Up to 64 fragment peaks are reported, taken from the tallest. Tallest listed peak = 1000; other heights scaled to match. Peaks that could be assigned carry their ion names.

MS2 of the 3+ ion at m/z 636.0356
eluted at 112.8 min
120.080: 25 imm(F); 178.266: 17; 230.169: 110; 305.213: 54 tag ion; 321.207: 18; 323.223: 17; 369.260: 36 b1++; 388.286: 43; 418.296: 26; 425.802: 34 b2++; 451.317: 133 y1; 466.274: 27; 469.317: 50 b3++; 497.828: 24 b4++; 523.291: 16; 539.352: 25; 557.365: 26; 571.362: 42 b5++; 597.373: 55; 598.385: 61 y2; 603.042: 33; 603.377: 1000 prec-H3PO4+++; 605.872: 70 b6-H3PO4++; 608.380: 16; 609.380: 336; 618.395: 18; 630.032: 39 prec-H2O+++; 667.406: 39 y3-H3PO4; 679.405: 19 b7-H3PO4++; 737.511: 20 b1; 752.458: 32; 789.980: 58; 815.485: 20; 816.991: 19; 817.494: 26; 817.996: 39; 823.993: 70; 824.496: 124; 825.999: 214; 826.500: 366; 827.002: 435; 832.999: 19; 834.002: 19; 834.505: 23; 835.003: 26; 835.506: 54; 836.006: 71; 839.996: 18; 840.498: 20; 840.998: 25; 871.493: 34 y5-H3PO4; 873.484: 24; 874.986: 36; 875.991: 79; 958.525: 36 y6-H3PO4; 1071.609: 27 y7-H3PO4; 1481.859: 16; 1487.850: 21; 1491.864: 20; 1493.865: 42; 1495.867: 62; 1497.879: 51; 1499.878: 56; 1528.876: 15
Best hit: (tmtpro)-K(tmtpro)LSGFS(ph)FK(tmtpro)
Confidence: high
PTMs: a TMTpro tag on the N-terminus, a TMTpro tag on K1, phosphorylation on S6 and a TMTpro tag on K8 | Molecular formula: C68[13C]21H144N13[15N]6O23P | Calculated mass: 1905.0947 Da | Precursor mass error: -5.1 ppm | Explained intensity: 38% | Bonds covered: 7 of 7 | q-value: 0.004 | Specificity: one end was not made by the enzyme

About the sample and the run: Sample conditions: fraction: 5. Peptides were produced with trypsin as the protease. The spectra were recorded with HCD fragmentation.